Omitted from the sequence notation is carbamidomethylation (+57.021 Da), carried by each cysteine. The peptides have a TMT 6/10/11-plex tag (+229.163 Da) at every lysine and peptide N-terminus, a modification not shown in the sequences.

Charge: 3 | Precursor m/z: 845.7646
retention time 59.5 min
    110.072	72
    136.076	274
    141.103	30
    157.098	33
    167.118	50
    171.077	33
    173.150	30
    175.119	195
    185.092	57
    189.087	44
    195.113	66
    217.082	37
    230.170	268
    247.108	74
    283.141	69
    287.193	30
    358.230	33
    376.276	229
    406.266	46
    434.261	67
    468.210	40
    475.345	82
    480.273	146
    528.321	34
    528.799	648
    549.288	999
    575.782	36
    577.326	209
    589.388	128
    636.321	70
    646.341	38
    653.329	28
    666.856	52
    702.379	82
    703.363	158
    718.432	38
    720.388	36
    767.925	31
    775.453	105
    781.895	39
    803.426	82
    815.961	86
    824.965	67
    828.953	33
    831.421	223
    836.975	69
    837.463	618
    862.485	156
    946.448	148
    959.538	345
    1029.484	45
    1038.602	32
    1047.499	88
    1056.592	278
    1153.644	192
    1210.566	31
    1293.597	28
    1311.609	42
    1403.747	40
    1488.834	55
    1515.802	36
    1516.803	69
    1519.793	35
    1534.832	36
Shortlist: {"GFDPGQDTYTAPPPSGENVK": "high"}
Matched intensity: 73%; From protein: Aconitate hydratase, mitochondrial (mAcon1, Q9VIE8); Organism: Drosophila melanogaster; Precursor neutral mass: 2534.272 Da; Stretches of unproven order: none
Explained peaks: 549.288 (b3) | 528.799 (y8²⁺) | 959.538 (y7) | 1056.592 (y8) | 136.076 (imm. Y) | 230.170 (cleaved tag) | 376.276 (y1) | 831.421 (b6) | 577.326 (y9²⁺) | 1153.644 (y9) | 703.363 (b5) | 862.485 (y6) | 946.448 (b7) | 480.273 (y7²⁺) | 589.388 (y3) | 775.453 (y5) | 1047.499 (b8) | 475.345 (y2) | 803.426 (a6) | 283.141 (int(PGQ)) | 434.261 (b2) | 195.113 (int(PP)) | 185.092 (int(PS)) | 167.118 (int(PP-CO)) | 406.266 (a2) | 1029.484 (b8-H2O) | 189.087 (int(DT-CO)) | 1311.609 (b10) | 468.210 (int(PPSGE)) | 718.432 (y4) | 646.341 (b4) | 217.082 (int(DT)) | 157.098 (int(PS-CO)) | 1210.566 (b9) | 287.193 (b1) | 1293.597 (b10-H2O)

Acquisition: The sample was prepared from Drosophila melanogaster. Sample details: extract: iPOND streptavidin pull-down of EdU-labelled nascent chromatin; multiplexed conditions: EdU pulse and thymidine chase replicates. Digestion protease: trypsin. These are HCD spectra.